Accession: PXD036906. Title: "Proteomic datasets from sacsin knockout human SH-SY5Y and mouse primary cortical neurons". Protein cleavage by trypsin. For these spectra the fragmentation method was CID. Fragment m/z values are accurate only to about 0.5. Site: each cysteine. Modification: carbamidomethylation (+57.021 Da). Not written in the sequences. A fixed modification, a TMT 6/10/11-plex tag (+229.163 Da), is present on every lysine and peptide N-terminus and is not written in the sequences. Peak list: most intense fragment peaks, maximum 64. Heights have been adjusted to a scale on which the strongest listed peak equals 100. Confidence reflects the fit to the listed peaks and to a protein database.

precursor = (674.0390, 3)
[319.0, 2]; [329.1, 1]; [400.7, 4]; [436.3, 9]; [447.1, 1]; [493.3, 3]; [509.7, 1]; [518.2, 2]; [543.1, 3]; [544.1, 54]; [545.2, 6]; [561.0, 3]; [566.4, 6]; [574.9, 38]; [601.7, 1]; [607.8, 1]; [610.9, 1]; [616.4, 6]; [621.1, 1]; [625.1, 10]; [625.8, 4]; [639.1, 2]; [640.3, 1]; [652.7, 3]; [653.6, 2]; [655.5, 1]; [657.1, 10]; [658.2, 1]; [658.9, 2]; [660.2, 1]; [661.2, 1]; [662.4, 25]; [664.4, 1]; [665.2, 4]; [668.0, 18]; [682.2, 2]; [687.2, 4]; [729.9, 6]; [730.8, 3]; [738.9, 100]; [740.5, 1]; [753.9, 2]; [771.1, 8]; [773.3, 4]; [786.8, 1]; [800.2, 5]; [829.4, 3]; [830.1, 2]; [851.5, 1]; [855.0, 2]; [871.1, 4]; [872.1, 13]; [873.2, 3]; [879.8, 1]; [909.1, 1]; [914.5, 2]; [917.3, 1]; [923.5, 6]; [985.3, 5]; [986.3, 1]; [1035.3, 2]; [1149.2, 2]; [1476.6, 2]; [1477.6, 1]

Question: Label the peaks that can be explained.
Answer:
m/z 319.0: y3
m/z 544.1: y5
m/z 657.1: y6
m/z 771.1: y7
m/z 872.1: y8
m/z 1149.2: y10
m/z 543.1: b3
m/z 687.2: b5
m/z 800.2: b6
m/z 985.3: b8
m/z 493.3: b8++
m/z 625.1: b10++
m/z 682.2: b11++
m/z 738.9: b12++
m/z 923.5: b16++
m/z 436.3: y8++ or b7++
m/z 574.9: b9++ or y10++
m/z 668.0: parent-H2O+++
m/z 545.2: y5 isotope
m/z 658.2: y6 isotope
m/z 873.2: y8 isotope
m/z 986.3: b8 isotope

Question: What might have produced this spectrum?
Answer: SLLSGLANYTNLPQGSR 0.99

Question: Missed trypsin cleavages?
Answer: Missed sites: 0.

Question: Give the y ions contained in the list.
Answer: y3, y5, y6, y7, y8 and y10.

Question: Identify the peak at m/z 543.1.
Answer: m/z 543.1, ion b3, the first 3 residues (SLL), charge 1+.

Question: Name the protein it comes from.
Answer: Solute carrier family 12 member 5 (Slc12a5, Q91V14), residues 83 to 99.